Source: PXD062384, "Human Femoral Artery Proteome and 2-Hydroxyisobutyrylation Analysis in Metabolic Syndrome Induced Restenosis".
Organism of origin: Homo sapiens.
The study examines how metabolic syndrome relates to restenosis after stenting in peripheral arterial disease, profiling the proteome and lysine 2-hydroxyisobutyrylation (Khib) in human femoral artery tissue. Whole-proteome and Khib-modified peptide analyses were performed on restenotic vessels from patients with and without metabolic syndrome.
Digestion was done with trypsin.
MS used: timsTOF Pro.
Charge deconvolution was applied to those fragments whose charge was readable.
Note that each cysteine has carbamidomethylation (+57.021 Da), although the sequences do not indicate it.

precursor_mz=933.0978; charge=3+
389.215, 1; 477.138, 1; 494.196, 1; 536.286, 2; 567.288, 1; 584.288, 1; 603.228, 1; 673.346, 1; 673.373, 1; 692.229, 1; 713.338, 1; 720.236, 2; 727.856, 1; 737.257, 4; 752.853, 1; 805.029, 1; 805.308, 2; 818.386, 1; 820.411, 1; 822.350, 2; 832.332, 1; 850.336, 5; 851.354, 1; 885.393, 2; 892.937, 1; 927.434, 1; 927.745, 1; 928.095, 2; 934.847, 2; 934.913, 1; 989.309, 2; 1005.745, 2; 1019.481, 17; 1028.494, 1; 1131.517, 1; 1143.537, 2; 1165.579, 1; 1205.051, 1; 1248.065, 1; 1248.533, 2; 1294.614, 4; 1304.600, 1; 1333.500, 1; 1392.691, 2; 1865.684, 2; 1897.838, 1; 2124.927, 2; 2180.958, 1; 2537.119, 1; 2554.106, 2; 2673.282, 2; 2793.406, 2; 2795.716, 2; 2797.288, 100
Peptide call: LFQFHFHWGSTN[+0.9840]EHGSEHTVDGVK
Posterior probability: 0.85
Lower-ranked matches: none
Precursor mass error: +1.2 ppm
Explained intensity: 63%
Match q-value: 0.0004
Protein: Carbonic anhydrase 1 (CA1, P00915)
Residues the ladder does not order: L1-F2, H7-W8, G9-N12, G15-D21, G22-K24
Peak labels:
* 389.215 = b3+
* 536.286 = b4+
* 673.346 = b5+
* 820.411 = b6+
* 885.393 = b14++
* 927.434 = precursor-NH3+++
* 1028.494 = y10+
* 1131.517 = y20++
* 1143.537 = b8+
* 1165.579 = y11+
* 1205.051 = y21++
* 1248.065 = b21++
* 1294.614 = y12+
* 2124.927 = y19+
* 2537.119 = y22+
* 2797.288 = precursor+